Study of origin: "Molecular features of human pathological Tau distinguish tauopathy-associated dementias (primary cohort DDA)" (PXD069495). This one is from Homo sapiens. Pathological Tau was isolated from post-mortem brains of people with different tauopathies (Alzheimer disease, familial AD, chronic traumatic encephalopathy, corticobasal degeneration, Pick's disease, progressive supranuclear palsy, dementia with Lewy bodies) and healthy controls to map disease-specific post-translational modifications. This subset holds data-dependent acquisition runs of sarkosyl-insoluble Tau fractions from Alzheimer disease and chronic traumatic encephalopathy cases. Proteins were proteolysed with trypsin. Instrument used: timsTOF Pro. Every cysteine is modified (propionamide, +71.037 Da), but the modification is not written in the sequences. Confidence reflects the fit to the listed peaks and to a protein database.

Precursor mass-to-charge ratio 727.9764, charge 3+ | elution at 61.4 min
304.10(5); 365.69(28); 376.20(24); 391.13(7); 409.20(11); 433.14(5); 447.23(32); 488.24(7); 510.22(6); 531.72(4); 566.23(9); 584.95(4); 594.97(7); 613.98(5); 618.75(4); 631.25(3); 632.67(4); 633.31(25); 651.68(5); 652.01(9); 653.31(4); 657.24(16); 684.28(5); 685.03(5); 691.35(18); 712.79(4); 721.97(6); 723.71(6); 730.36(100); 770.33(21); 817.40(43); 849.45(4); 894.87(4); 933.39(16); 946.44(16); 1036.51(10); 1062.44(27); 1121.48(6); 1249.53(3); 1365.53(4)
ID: ADHWM(+15.99)LYECESPWAGGSR
Probability correct: 99%
PTMs: oxidation on M5 | Elemental formula: C95H132N26O30S2 | Calculated mass: 2180.9044 Da | Mass error: +1.4 ppm | Share of listed intensity explained: 77% | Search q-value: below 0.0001 | From protein: Acyl-coenzyme A thioesterase 8 (ACOT8, O14734) | Organism: Homo sapiens | Neutral mass: 2180.907 Da
Peak labels: 304.10 internal EC; 365.69 y7++; 376.20 y4; 391.13 internal CES; 409.20 y8++; 447.23 y5; 510.22 b4; 531.72 b8++; 618.75 b9++; 633.31 y6; 657.24 b5; 721.97 precursor-H2O+++; 730.36 y7; 770.33 b6; 817.40 y8; 894.87 b14-H2O++; 933.39 b7; 946.44 y9; 1062.44 b8; 1249.53 y11; 1365.53 b10